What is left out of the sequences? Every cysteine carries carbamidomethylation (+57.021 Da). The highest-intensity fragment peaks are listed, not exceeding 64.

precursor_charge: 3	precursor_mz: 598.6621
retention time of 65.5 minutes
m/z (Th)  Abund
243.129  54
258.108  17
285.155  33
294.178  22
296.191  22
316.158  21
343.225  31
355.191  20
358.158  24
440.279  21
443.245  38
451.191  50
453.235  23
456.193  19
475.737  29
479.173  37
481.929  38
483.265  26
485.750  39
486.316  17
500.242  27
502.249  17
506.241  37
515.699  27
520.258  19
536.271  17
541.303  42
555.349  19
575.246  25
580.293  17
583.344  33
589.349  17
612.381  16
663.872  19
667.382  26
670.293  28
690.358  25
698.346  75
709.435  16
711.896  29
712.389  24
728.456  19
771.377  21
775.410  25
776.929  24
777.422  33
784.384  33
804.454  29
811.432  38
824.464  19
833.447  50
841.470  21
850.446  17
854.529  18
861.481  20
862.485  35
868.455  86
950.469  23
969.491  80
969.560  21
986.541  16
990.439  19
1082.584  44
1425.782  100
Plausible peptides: {"IEEVIQLTGLTPESHK": 0.99}
Elemental formula: C79H132N20O27
Calculated mass: 1792.9571 Da
Share of listed intensity explained: 30%
Cleavages seen: 8 of 15
Precursor neutral mass: 1792.964 Da
Peak identities: {"500.242": "y_4", "698.346": "y_6", "811.432": "y_7", "868.455": "y_8", "969.491": "y_9", "1082.584": "y_10", "711.896": "y_13²⁺", "243.129": "b_2", "712.389": "b_6", "850.446": "y_8-H2O", "453.235": "b_4-H2O", "358.158": "int. EEV", "451.191": "int. PESH"}

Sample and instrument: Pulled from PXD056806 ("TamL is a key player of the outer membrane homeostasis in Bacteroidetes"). The sample was obtained from Flavobacterium johnsoniae. Experimental condition: medium: CYE medium. Proteins were digested with trypsin. Run on timsTOF Pro.